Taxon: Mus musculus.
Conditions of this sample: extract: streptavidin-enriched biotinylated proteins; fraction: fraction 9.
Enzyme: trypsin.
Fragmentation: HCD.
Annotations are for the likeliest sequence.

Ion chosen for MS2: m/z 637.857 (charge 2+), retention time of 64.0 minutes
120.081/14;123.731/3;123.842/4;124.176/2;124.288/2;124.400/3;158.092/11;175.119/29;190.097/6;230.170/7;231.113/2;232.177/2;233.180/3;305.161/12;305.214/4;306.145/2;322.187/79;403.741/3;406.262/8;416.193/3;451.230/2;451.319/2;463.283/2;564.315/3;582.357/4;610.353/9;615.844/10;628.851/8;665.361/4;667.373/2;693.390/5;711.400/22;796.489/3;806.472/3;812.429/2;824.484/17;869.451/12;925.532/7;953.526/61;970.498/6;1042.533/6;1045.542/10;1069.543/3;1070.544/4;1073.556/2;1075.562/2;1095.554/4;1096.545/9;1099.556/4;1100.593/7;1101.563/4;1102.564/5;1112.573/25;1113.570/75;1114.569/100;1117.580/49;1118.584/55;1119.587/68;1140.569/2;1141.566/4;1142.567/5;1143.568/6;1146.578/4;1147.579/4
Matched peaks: y1 = 175.119 | y2 = 322.187 | y3 = 451.230 | y4 = 564.315 | y5 = 665.361 | y6 = 812.429 | y7 = 869.451 | b1 = 406.262 | b2 = 463.283 | b3 = 610.353 | b4 = 711.400 | b5 = 824.484 | b6 = 953.526 | b7 = 1100.593 | y1-17 = 158.092 | y2-17 = 305.161 | b4-18 = 693.390 | b5-18 = 806.472 | a3 = 582.357 | a5 = 796.489 | a6 = 925.532 | p-18^2+ = 628.851 | GFT internal = 306.145 | immonium F = 120.081 | whole tag = 305.214
Plausible peptides:
1. [TMTpro]-TGFTLEFR	secure
Calculated monoisotopic mass: 1273.6991 Da | Explained intensity: 39% | Backbone bonds with an ion: 7 of 7 | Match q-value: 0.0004 | From protein: Fascin (Fscn1, Q61553) | Location: 210-217 | Organism: Mus musculus | Observed mass: 1273.699 Da | Order not fixed by the main ion series: none